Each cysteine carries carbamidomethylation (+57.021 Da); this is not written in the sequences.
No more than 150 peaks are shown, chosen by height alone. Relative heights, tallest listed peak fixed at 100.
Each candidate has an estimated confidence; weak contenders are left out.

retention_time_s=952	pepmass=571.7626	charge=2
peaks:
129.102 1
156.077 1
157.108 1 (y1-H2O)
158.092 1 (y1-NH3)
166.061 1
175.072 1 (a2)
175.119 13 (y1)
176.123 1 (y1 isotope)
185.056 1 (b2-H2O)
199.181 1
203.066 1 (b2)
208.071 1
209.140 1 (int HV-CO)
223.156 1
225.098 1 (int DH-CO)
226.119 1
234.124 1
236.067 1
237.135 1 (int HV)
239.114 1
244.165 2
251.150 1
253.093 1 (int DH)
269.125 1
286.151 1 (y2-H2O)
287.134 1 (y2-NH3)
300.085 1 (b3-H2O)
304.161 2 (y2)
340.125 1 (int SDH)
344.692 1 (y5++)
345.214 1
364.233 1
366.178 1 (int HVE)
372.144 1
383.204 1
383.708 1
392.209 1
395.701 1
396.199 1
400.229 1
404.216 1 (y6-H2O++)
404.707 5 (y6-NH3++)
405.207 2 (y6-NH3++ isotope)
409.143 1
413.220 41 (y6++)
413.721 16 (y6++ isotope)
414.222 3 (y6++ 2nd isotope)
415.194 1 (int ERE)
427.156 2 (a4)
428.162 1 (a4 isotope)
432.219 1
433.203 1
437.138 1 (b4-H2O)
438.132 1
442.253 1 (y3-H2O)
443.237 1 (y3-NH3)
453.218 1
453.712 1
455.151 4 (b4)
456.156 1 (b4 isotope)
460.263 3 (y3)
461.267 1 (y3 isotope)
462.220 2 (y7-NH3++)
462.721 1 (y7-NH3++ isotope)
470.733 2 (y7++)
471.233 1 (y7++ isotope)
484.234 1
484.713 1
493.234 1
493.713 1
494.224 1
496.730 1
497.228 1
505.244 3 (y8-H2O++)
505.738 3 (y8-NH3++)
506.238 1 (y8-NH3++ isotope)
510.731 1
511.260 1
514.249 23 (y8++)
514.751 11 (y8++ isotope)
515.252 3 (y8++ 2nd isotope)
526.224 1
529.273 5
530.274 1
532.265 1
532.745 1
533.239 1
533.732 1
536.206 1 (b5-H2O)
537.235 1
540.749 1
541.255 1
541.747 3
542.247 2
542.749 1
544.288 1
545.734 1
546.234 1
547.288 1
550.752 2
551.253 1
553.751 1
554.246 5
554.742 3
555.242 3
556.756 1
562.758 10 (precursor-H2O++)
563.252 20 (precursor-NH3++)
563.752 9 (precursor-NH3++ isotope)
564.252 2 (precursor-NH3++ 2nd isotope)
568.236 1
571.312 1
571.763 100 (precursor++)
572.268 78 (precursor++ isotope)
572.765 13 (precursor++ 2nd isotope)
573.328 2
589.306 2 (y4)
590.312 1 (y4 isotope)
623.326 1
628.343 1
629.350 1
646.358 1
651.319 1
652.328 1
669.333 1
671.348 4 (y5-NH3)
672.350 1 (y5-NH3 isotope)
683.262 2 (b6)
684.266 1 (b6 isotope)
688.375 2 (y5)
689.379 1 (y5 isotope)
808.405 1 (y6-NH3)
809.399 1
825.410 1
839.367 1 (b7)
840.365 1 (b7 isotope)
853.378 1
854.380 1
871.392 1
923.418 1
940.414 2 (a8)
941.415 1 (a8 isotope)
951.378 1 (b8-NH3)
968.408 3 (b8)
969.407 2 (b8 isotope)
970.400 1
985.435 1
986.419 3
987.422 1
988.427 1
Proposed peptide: DSDHVERER
Reliability: 99%
Could also be: n/a
Modifications: none | Calculated mass: 1141.5112 Da | Error: -0.5 ppm | Matched intensity: 86% | Bonds covered: 8 of 8 | Measured neutral mass: 1141.511 Da | Stretches of unproven order: none

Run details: Derived from Dicentrarchus labrax. Proteins were proteolysed with trypsin. MS instrument: Orbitrap Exploris 480.